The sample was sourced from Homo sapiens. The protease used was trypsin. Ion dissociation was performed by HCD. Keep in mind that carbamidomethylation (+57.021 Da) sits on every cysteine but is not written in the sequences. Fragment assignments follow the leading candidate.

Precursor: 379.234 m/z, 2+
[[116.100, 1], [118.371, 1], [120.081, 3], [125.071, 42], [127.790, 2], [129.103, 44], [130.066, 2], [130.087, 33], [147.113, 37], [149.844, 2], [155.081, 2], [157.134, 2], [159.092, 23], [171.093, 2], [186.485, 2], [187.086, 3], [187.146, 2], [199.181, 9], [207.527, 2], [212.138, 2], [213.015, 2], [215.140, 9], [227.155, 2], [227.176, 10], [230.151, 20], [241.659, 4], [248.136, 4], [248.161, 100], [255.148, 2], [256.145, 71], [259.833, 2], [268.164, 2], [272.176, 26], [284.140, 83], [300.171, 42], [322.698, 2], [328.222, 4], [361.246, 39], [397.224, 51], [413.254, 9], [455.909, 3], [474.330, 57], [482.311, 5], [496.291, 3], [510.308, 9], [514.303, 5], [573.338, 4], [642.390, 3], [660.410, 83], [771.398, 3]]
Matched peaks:
y1	147.113
y2	248.161
y3	361.246
y4	474.330
y5	660.410
b2	284.140
b3	397.224
b4	510.308
y1-H2O	129.103
y1-NH3	130.087
y2-H2O	230.151
a2	256.145
a4	482.311
internal-IT-CO	187.146
internal-LI-CO	199.181
internal-IT	215.140
internal-LI	227.176
internal-WL-CO	272.176
internal-WL	300.171
internal-LIT	328.222
internal-WLI	413.254
internal-WLIT	514.303
immonium W	159.092
Best match: PWLITK
Confidence: high, 99%
Mods: none; Calculated monoisotopic mass: 756.4534 Da; Intensity explained: 88%; Bond coverage: 5 of 5; Observed mass: 756.453 Da